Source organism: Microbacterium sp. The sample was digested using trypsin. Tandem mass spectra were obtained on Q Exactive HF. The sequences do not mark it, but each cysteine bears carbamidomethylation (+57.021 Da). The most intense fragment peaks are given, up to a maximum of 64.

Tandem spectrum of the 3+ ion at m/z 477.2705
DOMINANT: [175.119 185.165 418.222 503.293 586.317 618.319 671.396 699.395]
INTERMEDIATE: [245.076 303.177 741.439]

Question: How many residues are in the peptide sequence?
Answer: Number of residues: 12.

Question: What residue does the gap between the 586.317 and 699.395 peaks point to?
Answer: The gap comes to 113.078. The residue that fits is leucine or isoleucine (L/I), residue mass 113.084.

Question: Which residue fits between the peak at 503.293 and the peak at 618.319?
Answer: The difference is 115.026, which corresponds to aspartate (D), residue mass 115.027.

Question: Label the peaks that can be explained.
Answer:
mz,ion
175.119,y1+ +R
303.177,y2+ +Q
503.293,y4+ +TV
618.319,y5+ +D
418.222,b3+ +FRN
586.317,b5+ +PA
699.395,b6+ +L
671.396,a6+

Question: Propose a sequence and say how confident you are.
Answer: FRNPALIDTVQR (prob. 0.99)

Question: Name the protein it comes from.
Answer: Mannitol-1-phosphate 5-dehydrogenase (NMQ05_06295, A0ACD4B902, Microbacterium maritypicum), residues 278 to 289 (other genes whose proteins hold it: 1).